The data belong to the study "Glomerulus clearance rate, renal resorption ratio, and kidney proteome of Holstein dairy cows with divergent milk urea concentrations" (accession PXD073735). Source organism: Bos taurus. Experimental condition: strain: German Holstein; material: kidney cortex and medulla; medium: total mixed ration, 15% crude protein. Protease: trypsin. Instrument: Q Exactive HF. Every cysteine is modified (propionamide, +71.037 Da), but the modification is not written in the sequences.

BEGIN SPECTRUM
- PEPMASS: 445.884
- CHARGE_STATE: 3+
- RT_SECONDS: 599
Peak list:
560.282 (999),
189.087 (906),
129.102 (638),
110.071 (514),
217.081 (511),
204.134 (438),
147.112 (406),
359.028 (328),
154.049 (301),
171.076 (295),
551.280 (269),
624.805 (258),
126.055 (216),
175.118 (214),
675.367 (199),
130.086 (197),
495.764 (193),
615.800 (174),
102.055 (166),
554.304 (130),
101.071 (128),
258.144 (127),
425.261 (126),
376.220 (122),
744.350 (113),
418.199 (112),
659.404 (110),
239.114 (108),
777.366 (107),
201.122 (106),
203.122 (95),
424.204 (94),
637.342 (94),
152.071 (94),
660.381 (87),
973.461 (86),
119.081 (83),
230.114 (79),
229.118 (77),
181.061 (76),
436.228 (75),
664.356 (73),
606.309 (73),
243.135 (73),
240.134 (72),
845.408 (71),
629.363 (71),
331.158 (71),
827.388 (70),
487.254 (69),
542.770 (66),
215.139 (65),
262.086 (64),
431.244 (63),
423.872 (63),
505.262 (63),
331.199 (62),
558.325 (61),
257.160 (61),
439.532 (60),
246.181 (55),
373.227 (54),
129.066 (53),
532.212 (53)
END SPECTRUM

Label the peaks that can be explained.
{"y9^2": 560.282, "a2": 189.087, "y1-H2O": 129.102, "b2": 217.081, "y1": 147.112, "y9-H2O^2": 551.280, "y10^2": 624.805, "y1-NH3": 130.086, "y8^2": 495.764, "y10-H2O^2": 615.800, "immonium E": 102.055, "immonium Q": 101.071, "y2-NH3": 258.144, "y3": 376.220, "internal VT": 201.122, "internal TQ": 230.114, "y5": 606.309, "y4-H2O": 487.254, "y7^2": 431.244, "y4": 505.262, "y2-H2O": 257.160}

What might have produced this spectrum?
{"SEEERVTETQK": 0.99}

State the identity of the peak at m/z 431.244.
Peak at m/z 431.244, assigned y7^2: the last 7 residues (RVTETQK), charge 2+.

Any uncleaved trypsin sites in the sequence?
missed=1; after R5.

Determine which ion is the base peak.
At m/z 560.282 the ion is y9^2, which denotes the last 9 residues (EERVTETQK), charge 2+.

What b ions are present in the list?
b2.